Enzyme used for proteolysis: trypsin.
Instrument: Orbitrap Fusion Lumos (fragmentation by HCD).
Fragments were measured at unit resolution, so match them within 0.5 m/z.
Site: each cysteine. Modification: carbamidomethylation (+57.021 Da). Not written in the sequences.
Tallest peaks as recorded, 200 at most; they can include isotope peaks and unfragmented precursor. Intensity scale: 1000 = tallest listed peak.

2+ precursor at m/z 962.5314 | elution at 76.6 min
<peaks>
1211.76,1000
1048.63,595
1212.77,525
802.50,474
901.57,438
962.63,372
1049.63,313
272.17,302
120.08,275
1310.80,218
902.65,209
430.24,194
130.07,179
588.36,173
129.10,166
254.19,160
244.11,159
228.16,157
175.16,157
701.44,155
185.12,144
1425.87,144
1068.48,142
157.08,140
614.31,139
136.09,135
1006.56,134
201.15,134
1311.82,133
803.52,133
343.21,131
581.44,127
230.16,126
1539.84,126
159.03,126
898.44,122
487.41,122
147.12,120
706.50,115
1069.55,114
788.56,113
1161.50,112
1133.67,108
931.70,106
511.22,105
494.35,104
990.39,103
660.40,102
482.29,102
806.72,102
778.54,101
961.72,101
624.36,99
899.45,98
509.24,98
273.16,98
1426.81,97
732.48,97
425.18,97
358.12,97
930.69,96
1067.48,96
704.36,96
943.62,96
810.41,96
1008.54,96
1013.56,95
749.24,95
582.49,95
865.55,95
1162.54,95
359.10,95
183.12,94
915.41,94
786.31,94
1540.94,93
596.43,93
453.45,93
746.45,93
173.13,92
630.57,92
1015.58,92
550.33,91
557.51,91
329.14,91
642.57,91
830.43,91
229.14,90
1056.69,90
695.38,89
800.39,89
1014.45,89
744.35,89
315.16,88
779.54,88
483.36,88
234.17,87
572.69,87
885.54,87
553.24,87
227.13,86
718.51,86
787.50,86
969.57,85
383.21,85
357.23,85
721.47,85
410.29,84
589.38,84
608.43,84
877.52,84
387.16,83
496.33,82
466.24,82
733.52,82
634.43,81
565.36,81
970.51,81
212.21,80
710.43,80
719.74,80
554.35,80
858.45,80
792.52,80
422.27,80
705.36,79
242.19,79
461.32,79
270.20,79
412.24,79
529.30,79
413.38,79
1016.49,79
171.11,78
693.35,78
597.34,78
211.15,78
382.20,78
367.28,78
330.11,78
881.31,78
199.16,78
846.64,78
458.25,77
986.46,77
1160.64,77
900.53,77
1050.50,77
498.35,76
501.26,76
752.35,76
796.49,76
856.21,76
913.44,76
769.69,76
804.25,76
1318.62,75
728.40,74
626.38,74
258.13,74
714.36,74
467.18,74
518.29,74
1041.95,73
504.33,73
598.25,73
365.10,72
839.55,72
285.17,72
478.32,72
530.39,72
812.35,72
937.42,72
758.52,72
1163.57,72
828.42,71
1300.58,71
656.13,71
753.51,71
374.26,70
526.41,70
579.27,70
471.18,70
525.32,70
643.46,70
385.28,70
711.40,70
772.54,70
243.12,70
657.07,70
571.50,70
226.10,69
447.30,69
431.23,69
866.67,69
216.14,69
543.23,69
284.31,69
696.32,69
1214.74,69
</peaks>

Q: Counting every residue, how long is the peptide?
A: 17 residues.

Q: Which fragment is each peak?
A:
  175.16 y1
  487.41 y4
  588.36 y5
  701.44 y6
  802.50 y7
  901.57 y8
  1048.63 y9
  1211.76 y10
  1310.80 y11
  1425.87 y12
  1539.84 y13
  185.12 b2
  272.17 b3
  385.28 b4
  614.31 b6
  270.20 y2-H2O
  254.19 b3-H2O
  367.28 b4-H2O
  482.29 b5-NH3
  695.38 b7-H2O
  858.45 b8-H2O
  1318.62 b12-H2O
  244.11 a3
  357.23 a4
  157.08 y1-H2O or a2
  120.08 imm. F
  136.09 imm. Y
  589.38 y5 13C
  803.52 y7 13C
  902.65 y8 13C
  1049.63 y9 13C
  1212.77 y10 13C
  1311.82 y11 13C
  1426.81 y12 13C
  1540.94 y13 13C

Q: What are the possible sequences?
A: ALSLNDVYFVTITQAIR (99%)

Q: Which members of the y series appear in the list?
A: y1, y4, y5, y6, y7, y8, y9, y10, y11, y12 and y13.